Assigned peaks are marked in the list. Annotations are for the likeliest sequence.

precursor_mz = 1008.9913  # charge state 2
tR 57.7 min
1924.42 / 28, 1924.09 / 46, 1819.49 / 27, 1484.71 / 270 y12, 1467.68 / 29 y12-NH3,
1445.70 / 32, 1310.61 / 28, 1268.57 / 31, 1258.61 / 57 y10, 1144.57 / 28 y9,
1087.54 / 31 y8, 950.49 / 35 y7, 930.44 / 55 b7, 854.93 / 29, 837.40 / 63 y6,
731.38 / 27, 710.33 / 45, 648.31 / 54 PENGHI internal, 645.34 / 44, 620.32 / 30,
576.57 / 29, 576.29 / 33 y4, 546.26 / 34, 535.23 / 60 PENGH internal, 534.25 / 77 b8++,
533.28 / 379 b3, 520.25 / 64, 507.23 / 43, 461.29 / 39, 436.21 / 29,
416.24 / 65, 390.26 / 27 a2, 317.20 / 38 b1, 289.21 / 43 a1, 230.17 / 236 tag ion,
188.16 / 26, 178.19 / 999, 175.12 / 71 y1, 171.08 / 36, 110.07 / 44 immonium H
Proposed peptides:
#1 [TMT6plex]-STDPENGHIFNC[Carbamidomethyl]IQR, firm
Mods: a TMT 6/10/11-plex tag on the N-terminus and carbamidomethylation on C12
Calculated monoisotopic mass: 2015.9686 Da
Precursor mass error: -0.3 ppm
Intensity explained: 48%
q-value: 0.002
Protein: Glutathione S-transferase 3, mitochondrial (MGST3, O14880)
Organism: Homo sapiens
Peptide ends: one end was not made by the enzyme

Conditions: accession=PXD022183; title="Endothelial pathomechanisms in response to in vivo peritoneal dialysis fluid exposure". The biological source of the sample is Homo sapiens. The peptides come from proteins digested with trypsin. Instrument: Q Exactive; fragmentation: HCD.